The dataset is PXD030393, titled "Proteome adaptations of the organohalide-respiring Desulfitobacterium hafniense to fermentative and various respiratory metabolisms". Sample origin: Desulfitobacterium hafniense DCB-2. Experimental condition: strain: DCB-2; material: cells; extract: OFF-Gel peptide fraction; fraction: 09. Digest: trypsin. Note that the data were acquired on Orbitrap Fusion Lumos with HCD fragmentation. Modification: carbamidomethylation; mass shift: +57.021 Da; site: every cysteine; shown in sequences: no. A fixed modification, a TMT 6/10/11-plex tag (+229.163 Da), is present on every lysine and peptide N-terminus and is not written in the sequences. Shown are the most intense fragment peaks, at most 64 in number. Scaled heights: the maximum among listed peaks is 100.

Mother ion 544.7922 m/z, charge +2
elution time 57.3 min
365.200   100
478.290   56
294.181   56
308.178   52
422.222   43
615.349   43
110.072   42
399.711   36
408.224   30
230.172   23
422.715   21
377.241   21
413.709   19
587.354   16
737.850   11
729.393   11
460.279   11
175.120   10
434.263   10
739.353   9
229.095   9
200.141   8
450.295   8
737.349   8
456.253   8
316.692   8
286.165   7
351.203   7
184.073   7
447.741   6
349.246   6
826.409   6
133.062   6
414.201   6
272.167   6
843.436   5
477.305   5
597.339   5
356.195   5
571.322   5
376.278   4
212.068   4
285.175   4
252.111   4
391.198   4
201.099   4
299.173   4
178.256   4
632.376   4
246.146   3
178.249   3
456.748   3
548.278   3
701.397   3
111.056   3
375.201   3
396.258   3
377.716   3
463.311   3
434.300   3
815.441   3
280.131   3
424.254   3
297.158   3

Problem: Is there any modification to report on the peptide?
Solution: Negative.

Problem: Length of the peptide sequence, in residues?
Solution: Residues: 7.

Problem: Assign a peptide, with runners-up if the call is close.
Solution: FTHNNIN
ID confidence: almost certain

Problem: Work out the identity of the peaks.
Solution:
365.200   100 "b4 2+"
478.290   56 "b2"
294.181   56 "none"
308.178   52 "none"
422.222   43 "b5 2+"
615.349   43 "b3"
110.072   42 "Imm-H"
399.711   36 "none"
408.224   30 "none"
230.172   23 "intact tag"
422.715   21 "none"
377.241   21 "b1"
413.709   19 "b5-NH3 2+"
587.354   16 "a3"
737.850   11 "none"
729.393   11 "b4"
460.279   11 "b2-H2O"
175.120   10 "none"
434.263   10 "none"
739.353   9 "none"
229.095   9 "internal-NN"
200.141   8 "none"
450.295   8 "a2"
737.349   8 "none"
456.253   8 "none"
316.692   8 "none"
286.165   7 "none"
351.203   7 "none"
184.073   7 "none"
447.741   6 "none"
349.246   6 "a1"
826.409   6 "b5-NH3"
133.062   6 "y1"
414.201   6 "none"
272.167   6 "none"
843.436   5 "b5"
477.305   5 "none"
597.339   5 "b3-H2O"
356.195   5 "b4-H2O 2+"
571.322   5 "none"
376.278   4 "none"
212.068   4 "none"
285.175   4 "none"
252.111   4 "internal-HN"
391.198   4 "none"
201.099   4 "internal-NN-CO"
299.173   4 "none"
178.256   4 "none"
632.376   4 "none"
246.146   3 "y2"
178.249   3 "none"
456.748   3 "none"
548.278   3 "none"
701.397   3 "a4"
111.056   3 "none"
375.201   3 "none"
396.258   3 "none"
377.716   3 "none"
463.311   3 "none"
434.300   3 "none"
815.441   3 "a5"
280.131   3 "none"
424.254   3 "none"
297.158   3 "none"

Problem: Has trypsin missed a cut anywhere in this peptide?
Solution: None.

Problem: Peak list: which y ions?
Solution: y1 and y2.